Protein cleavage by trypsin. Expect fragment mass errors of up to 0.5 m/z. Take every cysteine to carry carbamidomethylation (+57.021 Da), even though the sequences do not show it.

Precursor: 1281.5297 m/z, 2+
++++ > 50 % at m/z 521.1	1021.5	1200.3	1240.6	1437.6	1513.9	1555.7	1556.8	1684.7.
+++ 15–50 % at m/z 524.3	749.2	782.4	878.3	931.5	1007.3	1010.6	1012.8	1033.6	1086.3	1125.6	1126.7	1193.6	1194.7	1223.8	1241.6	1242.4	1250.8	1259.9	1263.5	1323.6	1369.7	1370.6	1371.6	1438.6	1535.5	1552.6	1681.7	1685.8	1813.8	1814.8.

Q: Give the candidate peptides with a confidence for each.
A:
1. YPMEPMEEWEDDEVEEYITK (99%)

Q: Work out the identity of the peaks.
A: 524.3 = y4, 782.4 = y6 +EE, 1010.6 = y8 +EV, 1125.6 = y9 +D, 1240.6 = y10 +D, 1369.7 = y11 +E, 1555.7 = y12 +W, 1684.7 = y13 +E, 1813.8 = y14 +E, 1021.5 = y16++ +PM, 1086.3 = y17++ +E, 1200.3 = y19++ +PM, 521.1 = b4, 749.2 = b6 +PM, 878.3 = b7 +E, 1007.3 = b8 +E, 1193.6 = b9 +W, 1437.6 = b11 +ED, 1552.6 = b12 +D, 1681.7 = b13 +E, 1194.7 = b9 iso1, 1241.6 = y10 iso1, 1370.6 = y11 iso1, 1438.6 = b11 iso1, 1556.8 = y12 iso1, 1685.8 = y13 iso1, 1814.8 = y14 iso1

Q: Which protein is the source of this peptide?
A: Protein disulfide-isomerase (CGI_10019057, K1QCC9), residues 464 to 483 (not unique: other genes encoding it, 6).